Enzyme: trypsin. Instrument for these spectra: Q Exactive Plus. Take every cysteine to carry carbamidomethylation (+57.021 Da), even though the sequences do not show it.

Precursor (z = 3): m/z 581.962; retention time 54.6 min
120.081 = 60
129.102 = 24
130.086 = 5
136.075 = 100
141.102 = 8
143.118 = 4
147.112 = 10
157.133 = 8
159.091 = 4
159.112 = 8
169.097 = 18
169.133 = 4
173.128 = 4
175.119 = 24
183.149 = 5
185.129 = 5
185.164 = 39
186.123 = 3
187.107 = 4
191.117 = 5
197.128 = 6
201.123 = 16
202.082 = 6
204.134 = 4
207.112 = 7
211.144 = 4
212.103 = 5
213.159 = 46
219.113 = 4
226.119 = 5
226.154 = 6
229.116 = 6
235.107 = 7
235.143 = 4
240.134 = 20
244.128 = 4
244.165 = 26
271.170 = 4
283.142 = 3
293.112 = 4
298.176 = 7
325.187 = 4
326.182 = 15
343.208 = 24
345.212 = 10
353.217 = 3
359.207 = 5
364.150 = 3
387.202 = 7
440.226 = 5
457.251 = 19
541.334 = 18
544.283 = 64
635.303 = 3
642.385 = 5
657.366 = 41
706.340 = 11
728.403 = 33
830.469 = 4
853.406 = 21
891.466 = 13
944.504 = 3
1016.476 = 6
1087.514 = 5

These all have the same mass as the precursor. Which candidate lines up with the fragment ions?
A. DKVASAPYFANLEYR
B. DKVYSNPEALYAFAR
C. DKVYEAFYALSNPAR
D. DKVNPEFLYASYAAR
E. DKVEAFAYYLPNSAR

Choice C, DKVYEAFYALSNPAR. In terms of matched b and y ions, the counts are 2 for A, 2 for B, 13 for C, 2 for D and 6 for E.

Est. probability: 99%
Annotation: 120.081 (immonium F) | 136.075 (immonium Y) | 141.102 (internal-PA-CO) | 157.133 (internal-AL-CO) | 169.097 (internal-PA) | 173.128 (internal-LS-CO) | 175.119 (y1) | 185.129 (internal-AL) | 191.117 (internal-AF-CO) | 201.123 (internal-LS) | 202.082 (internal-SN) | 207.112 (internal-YA-CO) | 212.103 (internal-NP) | 219.113 (internal-AF) | 226.119 (b2-H2O) | 235.107 (internal-YA) | 244.128 (b2) | 283.142 (internal-NPA) | 293.112 (internal-YE) | 325.187 (b3-H2O) | 326.182 (y3-NH3) | 343.208 (y3) | 364.150 (internal-YEA) | 440.226 (y4-NH3) | 457.251 (y4) | 544.283 (y5) | 635.303 (b5) | 657.366 (y6) | 706.340 (b6) | 728.403 (y7) | 853.406 (b7) | 891.466 (y8) | 1016.476 (b8) | 1087.514 (b9)